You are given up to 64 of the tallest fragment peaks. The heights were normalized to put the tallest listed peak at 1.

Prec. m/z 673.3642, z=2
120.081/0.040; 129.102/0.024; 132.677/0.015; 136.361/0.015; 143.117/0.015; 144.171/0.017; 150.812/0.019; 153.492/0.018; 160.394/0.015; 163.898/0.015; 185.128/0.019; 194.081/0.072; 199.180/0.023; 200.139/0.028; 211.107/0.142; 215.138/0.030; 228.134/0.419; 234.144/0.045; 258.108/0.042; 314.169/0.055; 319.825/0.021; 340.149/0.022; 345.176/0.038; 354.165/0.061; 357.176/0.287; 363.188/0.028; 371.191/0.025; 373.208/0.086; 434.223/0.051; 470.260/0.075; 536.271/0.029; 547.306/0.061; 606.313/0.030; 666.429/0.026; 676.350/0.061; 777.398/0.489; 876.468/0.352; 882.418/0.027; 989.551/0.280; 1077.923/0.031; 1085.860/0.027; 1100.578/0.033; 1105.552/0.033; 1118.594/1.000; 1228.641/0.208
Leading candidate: VQELVTELAESK (firm, 99%)
PTMs: none; Formula: C58H100N14O22; Share of listed intensity explained: 85%; Bond coverage: 9 of 11; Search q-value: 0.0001; Measured neutral mass: 1344.714 Da; Residues the ladder does not order: V1-Q2, S11-K12
Annotation:
y1-H2O	129.10
int(LA)	185.13
a2	200.14
b2-NH3	211.11
b2	228.13
y2	234.14
int(QE)	258.11
int(ELA)	314.17
b3-NH3	340.15
y3-H2O	345.18
b3	357.18
y3	363.19
int(QEL)	371.19
y4	434.22
b4	470.26
y5	547.31
y6	676.35
y7	777.40
y8	876.47
y9	989.55
y10-H2O	1100.58
y10	1118.59
y11-H2O	1228.64

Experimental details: Sample species: Arabidopsis thaliana. Experimental condition: strain: Col-0; extract: anti-YFP co-immunoprecipitate. Digestion protease: trypsin. MS/MS acquired on Q Exactive. Where isotope peaks gave a fragment's charge, it was converted to its singly charged m/z.